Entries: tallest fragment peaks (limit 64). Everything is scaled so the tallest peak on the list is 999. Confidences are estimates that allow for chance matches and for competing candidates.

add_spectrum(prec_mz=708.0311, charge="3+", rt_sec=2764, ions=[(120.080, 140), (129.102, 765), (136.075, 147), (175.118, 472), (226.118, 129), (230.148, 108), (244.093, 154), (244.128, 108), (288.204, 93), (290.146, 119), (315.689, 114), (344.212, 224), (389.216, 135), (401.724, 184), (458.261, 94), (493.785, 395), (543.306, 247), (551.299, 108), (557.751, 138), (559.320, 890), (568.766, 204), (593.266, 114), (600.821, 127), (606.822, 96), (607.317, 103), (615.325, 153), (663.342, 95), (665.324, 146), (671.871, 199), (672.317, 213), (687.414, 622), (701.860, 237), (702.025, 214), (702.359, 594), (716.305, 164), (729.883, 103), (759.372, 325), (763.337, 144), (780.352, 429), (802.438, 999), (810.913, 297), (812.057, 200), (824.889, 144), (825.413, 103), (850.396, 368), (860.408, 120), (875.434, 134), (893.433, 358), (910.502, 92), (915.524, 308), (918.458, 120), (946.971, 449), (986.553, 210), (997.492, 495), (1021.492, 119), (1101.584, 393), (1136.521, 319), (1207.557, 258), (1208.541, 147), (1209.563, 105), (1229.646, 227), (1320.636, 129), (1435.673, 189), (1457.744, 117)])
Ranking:
1. KTGSQYDIQDAIDKGLVDR (confident, 99%)
Molecular formula: C90H148N26O33 | Error: +0.6 ppm | Bond coverage: 16 of 18 | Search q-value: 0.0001 | Species: Homo sapiens | Residues whose order the peaks leave open: S4-Q5, G15-L16
Ions assigned: 136.075: imm(Y), 175.118: y1, 230.148: b2, 244.093: QD internal, 244.128: DK internal, 290.146: y2, 344.212: y6^2, 389.216: y3, 401.724: y7^2, 458.261: y8^2, 493.785: y9^2, 551.299: y10^2, 559.320: y5, 568.766: b10^2, 606.822: y11-17^2, 615.325: y11^2, 665.324: b6, 671.871: y12^2, 687.414: y6, 702.025: parent-18^3, 702.359: parent-17^3, 780.352: b7, 802.438: y7, 810.913: y14^2, 875.434: b8-18, 893.433: b8, 915.524: y8, 918.458: y16^2, 946.971: y17^2, 986.553: y9, 997.492: y18^2, 1021.492: b9, 1101.584: y10, 1136.521: b10, 1207.557: b11, 1229.646: y11, 1320.636: b12, 1435.673: b13, 1457.744: y13

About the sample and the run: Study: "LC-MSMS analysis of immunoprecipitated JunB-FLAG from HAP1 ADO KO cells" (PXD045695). Sample origin: Homo sapiens. Sample details: strain: HAP1; material: cells; genotype: ADO knockout, transfected with JUNB-FLAG plasmid; health: chronic myelogenous leukemia derived cell line; treatment: non-targeting control siRNA; dose: 25 nM siRNA; medium: IMDM; extract: JUNB-FLAG immunoprecipitation (Flag-Trap), Arg-C digest. Fragmentation was carried out by HCD, with Orbitrap Eclipse as the instrument.